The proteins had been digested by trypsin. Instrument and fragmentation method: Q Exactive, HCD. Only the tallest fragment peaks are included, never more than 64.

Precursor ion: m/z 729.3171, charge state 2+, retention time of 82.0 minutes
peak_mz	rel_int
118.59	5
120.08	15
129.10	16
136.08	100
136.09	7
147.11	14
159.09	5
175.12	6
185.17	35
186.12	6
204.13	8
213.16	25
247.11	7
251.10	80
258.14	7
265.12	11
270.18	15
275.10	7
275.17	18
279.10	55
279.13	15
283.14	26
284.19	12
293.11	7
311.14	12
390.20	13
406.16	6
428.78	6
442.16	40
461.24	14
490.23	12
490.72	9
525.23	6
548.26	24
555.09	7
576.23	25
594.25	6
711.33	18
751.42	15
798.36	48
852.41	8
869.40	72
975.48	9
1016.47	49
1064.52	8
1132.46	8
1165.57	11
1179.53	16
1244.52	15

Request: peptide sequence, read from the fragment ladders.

Neutral mass 1456.620 Da (precursor m/z 729.3171, 2+).

y series, read from the C-terminus, starting from water plus a proton (19.018):
y1 147.11: +128.09 = K
y2 275.17: +128.06 = Q
y3 390.20: +115.03 = D
y4 461.24: +71.04 = A
y6 711.33: +250.09 = possibly S + Y (order not shown)
y7 798.36: +87.03 = S
y8 869.40: +71.04 = A
y9 1016.47: +147.07 = F
y10 1179.53: +163.06 = Y
Difference between MH+ and the last y ion: 278.10 = possibly D + Y, or F + M (order not shown)

b ions: N-terminus first, starting mass one proton (1.007):
b2 279.10: +278.09 = possibly D + Y, or F + M, or M + M(+15.99) (order not shown)
b3 442.16: +163.06 = Y

What the steps support is <gap 278.09>YFAS<gap 250.09>ADQK; they leave the rest open.

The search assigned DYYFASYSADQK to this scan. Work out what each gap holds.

278.09 = DY (calculated 278.090)
250.09 = YS (calculated 250.095)
The peptide's calculated mass is 1456.615 Da.

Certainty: 99%
Marked peaks: 136.08 = Y immonium; 251.10 = a(2); 869.40 = y(8); 279.10 = b(2); 1016.47 = y(9); 798.36 = y(7); 442.16 = b(3); 283.14 = int. YF-CO; 711.33 = y(6); 275.17 = y(2); 129.10 = y(1)-H2O; 1179.53 = y(10); 120.08 = F immonium; 147.11 = y(1); 461.24 = y(4); 390.20 = y(3); 311.14 = int. YF; 258.14 = y(2)-NH3